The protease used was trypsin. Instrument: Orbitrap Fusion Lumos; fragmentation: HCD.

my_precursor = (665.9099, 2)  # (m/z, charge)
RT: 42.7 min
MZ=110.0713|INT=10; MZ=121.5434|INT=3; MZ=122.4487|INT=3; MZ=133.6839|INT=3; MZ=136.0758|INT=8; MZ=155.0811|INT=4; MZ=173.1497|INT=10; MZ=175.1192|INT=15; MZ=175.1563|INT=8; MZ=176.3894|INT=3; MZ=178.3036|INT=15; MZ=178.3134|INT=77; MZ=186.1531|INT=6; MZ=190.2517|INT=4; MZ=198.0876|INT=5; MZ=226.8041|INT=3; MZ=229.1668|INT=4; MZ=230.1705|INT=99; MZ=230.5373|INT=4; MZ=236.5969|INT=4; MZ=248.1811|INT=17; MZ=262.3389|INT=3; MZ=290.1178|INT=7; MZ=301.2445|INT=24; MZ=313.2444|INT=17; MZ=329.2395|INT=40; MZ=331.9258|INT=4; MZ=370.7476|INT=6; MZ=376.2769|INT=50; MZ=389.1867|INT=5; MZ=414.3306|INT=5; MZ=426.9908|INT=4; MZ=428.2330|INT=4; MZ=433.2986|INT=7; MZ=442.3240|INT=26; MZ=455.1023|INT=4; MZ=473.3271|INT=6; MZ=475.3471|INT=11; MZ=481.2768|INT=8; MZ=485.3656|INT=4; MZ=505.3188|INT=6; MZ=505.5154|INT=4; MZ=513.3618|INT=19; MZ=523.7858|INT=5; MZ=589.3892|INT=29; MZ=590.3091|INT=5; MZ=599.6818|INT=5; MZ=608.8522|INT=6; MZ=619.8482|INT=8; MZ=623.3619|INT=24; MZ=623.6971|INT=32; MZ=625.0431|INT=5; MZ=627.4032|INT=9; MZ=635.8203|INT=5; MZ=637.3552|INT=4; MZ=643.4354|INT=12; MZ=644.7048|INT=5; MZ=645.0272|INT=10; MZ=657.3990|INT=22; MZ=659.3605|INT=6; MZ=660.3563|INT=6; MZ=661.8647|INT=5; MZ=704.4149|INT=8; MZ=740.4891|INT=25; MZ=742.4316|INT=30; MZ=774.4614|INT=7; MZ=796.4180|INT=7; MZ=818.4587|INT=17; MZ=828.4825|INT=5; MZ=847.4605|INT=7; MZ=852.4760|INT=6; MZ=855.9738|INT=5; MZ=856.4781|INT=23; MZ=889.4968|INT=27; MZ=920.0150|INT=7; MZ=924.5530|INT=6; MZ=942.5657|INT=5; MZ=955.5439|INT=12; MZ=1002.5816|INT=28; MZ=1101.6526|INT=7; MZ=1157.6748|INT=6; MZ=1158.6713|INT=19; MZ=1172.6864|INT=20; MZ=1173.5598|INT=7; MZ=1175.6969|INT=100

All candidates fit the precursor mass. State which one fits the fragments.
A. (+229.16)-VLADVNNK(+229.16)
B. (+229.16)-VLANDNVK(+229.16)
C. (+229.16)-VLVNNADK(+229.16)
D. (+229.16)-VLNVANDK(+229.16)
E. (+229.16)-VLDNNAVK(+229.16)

Choice B ((+229.16)-VLANDNVK(+229.16)).

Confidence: 99%
Labelled peaks: 230.17: cleaved tag, 301.24: a1, 329.24: b1, 376.28: y1, 414.33: a2, 442.32: b2, 475.35: y2, 485.37: a3, 513.36: b3, 589.39: y3, 627.40: b4, 657.40: prec-NH3^2, 704.41: y4, 742.43: b5, 818.46: y5, 828.48: a6, 856.48: b6, 889.50: y6, 955.54: b7, 1002.58: y7